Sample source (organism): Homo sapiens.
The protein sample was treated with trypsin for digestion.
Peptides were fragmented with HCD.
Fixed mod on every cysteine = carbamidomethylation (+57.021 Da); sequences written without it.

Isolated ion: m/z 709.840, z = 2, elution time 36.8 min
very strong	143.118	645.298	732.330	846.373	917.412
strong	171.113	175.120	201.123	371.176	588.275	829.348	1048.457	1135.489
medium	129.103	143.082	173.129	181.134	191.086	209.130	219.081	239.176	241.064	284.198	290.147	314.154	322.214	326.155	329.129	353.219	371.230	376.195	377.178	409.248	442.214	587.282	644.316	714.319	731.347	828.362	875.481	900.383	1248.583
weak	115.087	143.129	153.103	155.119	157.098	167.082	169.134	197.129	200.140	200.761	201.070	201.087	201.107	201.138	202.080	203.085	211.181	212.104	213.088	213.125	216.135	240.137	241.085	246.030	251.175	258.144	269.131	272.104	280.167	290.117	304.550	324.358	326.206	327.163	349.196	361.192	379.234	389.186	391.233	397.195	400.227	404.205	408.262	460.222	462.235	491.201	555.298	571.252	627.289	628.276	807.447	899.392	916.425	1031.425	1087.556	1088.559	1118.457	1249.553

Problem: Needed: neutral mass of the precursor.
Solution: 1417.665 Da, i.e. (m/z − 1.00728) × 2.

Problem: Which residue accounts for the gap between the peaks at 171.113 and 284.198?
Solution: It works out to 113.085, which fits leucine or isoleucine (L/I) (residue mass 113.084).

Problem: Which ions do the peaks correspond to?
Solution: 175.120 (y1+ +R), 290.147 (y2+ +N(+0.98)), 377.178 (y3+ +S), 588.275 (y5+ +PN), 645.298 (y6+ +G), 732.330 (y7+ +S), 846.373 (y8+ +N), 917.412 (y9+ +A), 1048.457 (y10+ +M), 1135.489 (y11+ +S), 171.113 (b2+ +GI), 284.198 (b3+ +L), 371.230 (b4+ +S), 571.252 (y5-NH3+), 627.289 (y6-H2O+), 628.276 (y6-NH3+), 714.319 (y7-H2O+), 828.362 (y8-H2O+), 829.348 (y8-NH3+), 899.392 (y9-H2O+), 900.383 (y9-NH3+), 1031.425 (y10-NH3+), 1118.457 (y11-NH3+), 153.103 (b2-H2O+), 353.219 (b4-H2O+), 555.298 (b6-H2O+), 143.118 (a2+), 173.129 (internal LS-CO), 191.086 (internal SM-CO), 201.070 (internal SM-H2O), 201.123 (internal LS), 203.085 (internal MA), 212.104 (internal PN), 219.081 (internal SM), 290.117 (internal SMA)

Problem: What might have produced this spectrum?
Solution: GILSMANSGPNSN(+0.98)R (98%)

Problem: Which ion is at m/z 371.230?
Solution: The signal at m/z 371.230 is annotated b4+: the first 4 residues (GILS), charge 1+.

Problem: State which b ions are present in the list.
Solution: b2, b3 and b4.

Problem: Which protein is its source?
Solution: RING-type E3 ubiquitin-protein ligase PPIL2 (PPIL2, Q13356), residues 364 to 377.